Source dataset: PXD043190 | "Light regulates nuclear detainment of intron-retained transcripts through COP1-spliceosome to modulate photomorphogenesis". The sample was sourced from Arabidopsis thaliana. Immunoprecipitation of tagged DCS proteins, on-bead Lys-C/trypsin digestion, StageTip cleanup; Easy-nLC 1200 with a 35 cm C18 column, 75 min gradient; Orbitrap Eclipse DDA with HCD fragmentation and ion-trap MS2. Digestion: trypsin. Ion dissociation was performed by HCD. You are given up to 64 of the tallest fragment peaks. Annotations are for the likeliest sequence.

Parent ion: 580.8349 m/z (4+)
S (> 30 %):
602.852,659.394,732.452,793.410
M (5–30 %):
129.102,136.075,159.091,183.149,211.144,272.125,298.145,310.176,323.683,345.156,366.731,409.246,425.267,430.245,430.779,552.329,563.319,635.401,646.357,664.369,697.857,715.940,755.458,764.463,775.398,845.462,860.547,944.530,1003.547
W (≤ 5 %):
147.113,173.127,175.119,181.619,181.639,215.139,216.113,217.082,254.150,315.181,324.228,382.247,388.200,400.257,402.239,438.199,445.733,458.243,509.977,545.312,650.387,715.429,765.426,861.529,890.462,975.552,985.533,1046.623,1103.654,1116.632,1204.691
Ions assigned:
175.12  y1
425.27  y3
635.40  y5
732.45  y6
366.73  y6^2
860.55  y7
430.78  y7^2
1046.62  y8
1103.65  y9
552.33  y9^2
1204.69  y10
602.85  y10^2
402.24  y10^3
659.39  y11^2
715.94  y12^2
764.46  y13^2
509.98  y13^3
400.26  b4
563.32  b5
664.37  b6
793.41  b7
890.46  b8
445.73  b8^2
1003.55  b9
1116.63  b10
715.43  y6-17
650.39  y11-18^2
755.46  y13-18^2
382.25  b4-18
545.31  b5-18
646.36  b6-18
323.68  b6-18^2
775.40  b7-18
388.20  b7-18^2
985.53  b9-18
975.55  a9
183.15  int PL-28
211.14  int PL
215.14  int IT
315.18  int WK
324.23  int PLL
345.16  int TGW
458.24  int LTGW
136.08  imm(Y)
159.09  imm(W)
Proposed sequence: KGITYTEPLLTGWKPPLHIR (very high)
Mods: none
Molecular formula: C110H174N28O27
Intensity explained: 81%
Backbone bonds with an ion: 14 of 19
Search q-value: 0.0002
Cleavage: one end was not made by the enzyme
Order taken from the database: K1-T4, P16-L17, H18-I19